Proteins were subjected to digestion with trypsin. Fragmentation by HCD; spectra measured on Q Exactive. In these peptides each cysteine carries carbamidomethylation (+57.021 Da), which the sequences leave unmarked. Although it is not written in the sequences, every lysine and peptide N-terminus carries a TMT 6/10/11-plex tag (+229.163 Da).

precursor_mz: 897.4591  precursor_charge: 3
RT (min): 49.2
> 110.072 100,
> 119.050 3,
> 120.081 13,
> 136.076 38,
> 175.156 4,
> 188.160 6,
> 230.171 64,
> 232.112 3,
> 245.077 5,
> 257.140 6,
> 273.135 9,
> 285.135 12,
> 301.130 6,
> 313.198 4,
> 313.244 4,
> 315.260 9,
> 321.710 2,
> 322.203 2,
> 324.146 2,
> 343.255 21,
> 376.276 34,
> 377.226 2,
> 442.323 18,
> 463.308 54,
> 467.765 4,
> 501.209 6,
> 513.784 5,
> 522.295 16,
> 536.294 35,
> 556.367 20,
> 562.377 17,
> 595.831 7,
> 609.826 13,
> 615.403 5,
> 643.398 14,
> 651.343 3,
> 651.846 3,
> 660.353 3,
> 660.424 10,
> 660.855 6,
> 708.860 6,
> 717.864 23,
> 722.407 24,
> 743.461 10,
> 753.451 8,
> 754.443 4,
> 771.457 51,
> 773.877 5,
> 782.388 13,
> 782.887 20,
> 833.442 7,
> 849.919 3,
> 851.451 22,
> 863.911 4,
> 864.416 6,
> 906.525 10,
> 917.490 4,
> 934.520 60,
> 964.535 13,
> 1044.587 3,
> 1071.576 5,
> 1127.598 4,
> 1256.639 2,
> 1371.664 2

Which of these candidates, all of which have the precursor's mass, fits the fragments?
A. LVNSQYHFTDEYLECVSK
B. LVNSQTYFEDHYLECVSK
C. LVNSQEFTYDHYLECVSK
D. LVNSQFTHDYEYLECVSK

A
Number of matched b and y ions: 22 for A, 14 for B, 14 for C and 16 for D.

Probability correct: 99%
Labelled peaks:
m/z 376.276: y1
m/z 463.308: y2
m/z 562.377: y3
m/z 722.407: y4
m/z 851.451: y5
m/z 964.535: y6
m/z 1127.598: y7
m/z 1256.639: y8
m/z 1371.664: y9
m/z 343.255: b1
m/z 442.323: b2
m/z 556.367: b3
m/z 643.398: b4
m/z 771.457: b5
m/z 934.520: b6
m/z 1071.576: b7
m/z 536.294: b7 2+
m/z 609.826: b8 2+
m/z 660.353: b9 2+
m/z 717.864: b10 2+
m/z 782.388: b11 2+
m/z 863.911: b12 2+
m/z 833.442: y5-H2O
m/z 753.451: b5-H2O
m/z 917.490: b6-NH3
m/z 651.343: b9-H2O 2+
m/z 708.860: b10-H2O 2+
m/z 773.877: b11-NH3 2+
m/z 315.260: a1
m/z 615.403: a4
m/z 743.461: a5
m/z 906.525: a6
m/z 245.077: DE internal
m/z 257.140: HF-CO internal
m/z 273.135: YH-CO internal
m/z 285.135: HF internal
m/z 301.130: YH internal
m/z 501.209: HFTD internal
m/z 110.072: imm. H
m/z 120.081: imm. F
m/z 136.076: imm. Y
m/z 230.171: intact tag
m/z 651.846: b9-H2O 2+ isotope
m/z 782.887: b11 2+ isotope
m/z 864.416: b12 2+ isotope